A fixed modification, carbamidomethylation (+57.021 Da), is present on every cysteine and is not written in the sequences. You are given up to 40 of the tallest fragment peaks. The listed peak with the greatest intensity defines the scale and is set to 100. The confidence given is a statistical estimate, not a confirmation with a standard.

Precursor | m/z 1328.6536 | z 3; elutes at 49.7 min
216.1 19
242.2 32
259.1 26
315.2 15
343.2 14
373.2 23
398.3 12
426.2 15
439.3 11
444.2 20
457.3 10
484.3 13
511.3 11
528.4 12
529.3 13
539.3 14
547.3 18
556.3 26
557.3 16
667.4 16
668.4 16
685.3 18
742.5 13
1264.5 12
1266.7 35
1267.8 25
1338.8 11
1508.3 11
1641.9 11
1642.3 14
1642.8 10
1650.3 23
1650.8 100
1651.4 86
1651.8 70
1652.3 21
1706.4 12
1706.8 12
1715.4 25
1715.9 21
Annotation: 373.2: y3, 742.5: y6, 1266.7: y11, 1650.3: y30²⁺, 242.2: b2, 343.2: b3, 457.3: b4, 556.3: b5, 685.3: b6, 259.1: y2-NH3, 484.3: y4-NH3, 439.3: b4-H2O, 539.3: b5-NH3, 667.4: b6-H2O, 668.4: b6-NH3, 528.4: a5, 315.2: a3 or y5²⁺, 1267.8: y11 iso1
ID: IQTNVEPSTGSQLFESEEHDIAFSAPAGWLLQQPEK (prob. 90%)
PTMs: none
Formula: C177H267N45O60
Cleavages seen: 8 of 35
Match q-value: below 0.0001
Protein match: peptidylprolyl isomerase (Nmar_0007, A9A4Z8)
Protein positions: 213-248

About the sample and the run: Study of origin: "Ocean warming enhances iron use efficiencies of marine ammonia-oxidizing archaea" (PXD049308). Sample source (organism): Nitrosopumilus maritimus SCM1. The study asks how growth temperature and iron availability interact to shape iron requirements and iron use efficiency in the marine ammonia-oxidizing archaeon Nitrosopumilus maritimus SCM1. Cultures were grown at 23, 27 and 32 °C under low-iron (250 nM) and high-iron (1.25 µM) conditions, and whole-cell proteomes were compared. Recorded for this sample: strain: SCM1; material: whole cells; medium: trace metal clean medium with 1 mM ammonia. The protein sample was treated with trypsin for digestion. Mass spectrometer: Orbitrap Fusion. Expect fragment mass errors of up to 0.5 m/z.